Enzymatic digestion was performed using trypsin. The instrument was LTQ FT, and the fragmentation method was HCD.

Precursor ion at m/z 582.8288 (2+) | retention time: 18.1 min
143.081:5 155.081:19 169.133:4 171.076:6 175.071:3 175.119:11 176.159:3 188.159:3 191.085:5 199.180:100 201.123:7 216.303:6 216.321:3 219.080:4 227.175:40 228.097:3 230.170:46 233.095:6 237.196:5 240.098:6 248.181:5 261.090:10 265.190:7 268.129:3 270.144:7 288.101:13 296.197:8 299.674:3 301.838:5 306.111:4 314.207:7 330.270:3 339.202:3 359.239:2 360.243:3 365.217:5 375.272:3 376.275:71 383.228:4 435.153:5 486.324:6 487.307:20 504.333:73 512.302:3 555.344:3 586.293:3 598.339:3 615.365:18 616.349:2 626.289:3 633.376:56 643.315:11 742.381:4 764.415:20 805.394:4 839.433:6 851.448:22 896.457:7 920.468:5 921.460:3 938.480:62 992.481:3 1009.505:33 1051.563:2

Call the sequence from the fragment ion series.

Precursor record: m/z 582.8288 | charge 2+ | neutral mass 1163.643 Da.

Reading the y ions from the C-terminus, with water plus a proton (19.018) as the start:
y1 376.275: +357.257 = K(+229.16)
y2 504.333: +128.058 = Q
y3 633.376: +129.043 = E
y4 764.415: +131.039 = M
y5 851.448: +87.033 = S
y6 938.480: +87.032 = S
y7 1051.563: +113.083 = L/I
From the last y ion up to MH+: 113.09 = L/I

b ladder (N-terminus first), start = proton (1.007):
b2 227.175: +226.168 = a mass that would fit L/I + L/I
b3 314.207: +87.032 = S

Matched to IISSMEQK(+229.16), 1163.642 Da calc. Caveat: nothing in these steps tells L from I.

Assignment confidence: 99%
Peak annotations:
175.071: SS internal
191.085: SM-CO internal
199.180: a(2)+
201.123: IS internal
219.080: SM internal
227.175: b(2)+
230.170: whole tag
233.095: ME-CO internal
261.090: ME internal
288.101: SSM-H2O internal
296.197: b(3)-H2O+
306.111: SSM internal
314.207: b(3)+
376.275: y(1)+
383.228: b(4)-H2O+
435.153: SSME internal
486.324: y(2)-H2O+
487.307: y(2)-NH3+
504.333: y(2)+
615.365: y(3)-H2O+
616.349: y(3)-NH3+
633.376: y(3)+
643.315: b(6)-H2O+
764.415: y(4)+
851.448: y(5)+
920.468: y(6)-H2O+
921.460: y(6)-NH3+
938.480: y(6)+
1051.563: y(7)+